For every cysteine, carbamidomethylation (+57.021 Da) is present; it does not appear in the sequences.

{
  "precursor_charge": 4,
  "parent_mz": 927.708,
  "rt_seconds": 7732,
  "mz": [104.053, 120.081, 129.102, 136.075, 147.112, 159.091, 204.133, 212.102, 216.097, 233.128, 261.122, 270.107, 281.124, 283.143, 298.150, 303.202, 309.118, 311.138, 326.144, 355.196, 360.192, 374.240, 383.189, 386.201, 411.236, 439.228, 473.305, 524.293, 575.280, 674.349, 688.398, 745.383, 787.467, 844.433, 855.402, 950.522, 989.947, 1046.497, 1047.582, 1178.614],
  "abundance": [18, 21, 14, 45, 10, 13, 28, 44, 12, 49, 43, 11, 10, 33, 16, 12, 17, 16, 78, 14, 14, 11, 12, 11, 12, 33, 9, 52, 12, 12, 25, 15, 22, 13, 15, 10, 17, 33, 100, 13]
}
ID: YFNPIGAHHTGTIGENPN(deam)GIPNNLMPYVSQVAVGK, likely
Observed mass: 3706.803 Da
Peaks accounted for:
imm(M): 104.053
imm(F): 120.081
y1-H2O: 129.102
imm(Y): 136.075
y1: 147.112
y2: 204.133
int. NP: 212.102
int. SQ: 216.097
int. PY-CO: 233.128
int. PY: 261.122
int. PN(deam)G: 270.107
a2: 283.143
y3: 303.202
b2: 311.138
int. PNN: 326.144
int. PYV: 360.192
y4: 374.240
int. PN(deam)GI: 383.189
int. SQVA: 386.201
int. IPNN: 439.228
y5: 473.305
y10 2+: 524.293
int. PYVSQ: 575.280
int. PYVSQV: 674.349
y7: 688.398
y8: 787.467
b16 2+: 855.402
y9: 950.522
b19 2+: 989.947
b20 2+: 1046.497
y10: 1047.582
y11: 1178.614

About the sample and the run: Digested with trypsin. Fragmentation: HCD; instrument: Q Exactive.